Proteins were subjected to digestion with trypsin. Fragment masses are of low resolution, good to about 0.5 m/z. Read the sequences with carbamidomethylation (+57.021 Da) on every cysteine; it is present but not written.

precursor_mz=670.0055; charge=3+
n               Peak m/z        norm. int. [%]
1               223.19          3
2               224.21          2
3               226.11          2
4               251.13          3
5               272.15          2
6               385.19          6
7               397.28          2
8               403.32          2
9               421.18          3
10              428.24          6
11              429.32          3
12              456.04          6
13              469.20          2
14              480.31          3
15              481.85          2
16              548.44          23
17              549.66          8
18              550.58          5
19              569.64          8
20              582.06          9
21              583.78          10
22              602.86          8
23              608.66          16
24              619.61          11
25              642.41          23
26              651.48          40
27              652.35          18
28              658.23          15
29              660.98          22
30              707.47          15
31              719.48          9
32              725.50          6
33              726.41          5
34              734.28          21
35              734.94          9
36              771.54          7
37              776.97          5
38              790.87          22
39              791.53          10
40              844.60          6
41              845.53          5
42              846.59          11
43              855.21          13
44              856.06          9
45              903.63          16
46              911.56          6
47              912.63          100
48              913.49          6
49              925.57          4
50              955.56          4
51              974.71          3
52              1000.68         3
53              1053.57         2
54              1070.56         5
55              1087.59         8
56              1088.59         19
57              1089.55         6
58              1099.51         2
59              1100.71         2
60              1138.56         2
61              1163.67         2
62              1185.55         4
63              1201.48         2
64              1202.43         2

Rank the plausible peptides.
1) AINEIR(+10.01)PGM(+15.99)TGAEADAISR(+10.01) (high)

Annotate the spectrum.
m/z 272.15: y2
m/z 385.19: y3
m/z 642.41: y6
m/z 771.54: y7
m/z 1000.68: y10
m/z 602.86: y12^2
m/z 651.48: y13^2
m/z 734.28: y14^2
m/z 790.87: y15^2
m/z 855.21: y16^2
m/z 608.66: y17^3
m/z 428.24: b4
m/z 707.47: b6
m/z 583.78: b11^2
m/z 619.61: b12^2
m/z 719.48: b14^2
m/z 776.97: b15^2
m/z 846.59: y16-18^2
m/z 903.63: b18-18^2 or y17-18^2
m/z 912.63: y17^2 or b18^2

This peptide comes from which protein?
Proline dipeptidase (NWMN_1434, A0A0H3KCW8), residues 250 to 268.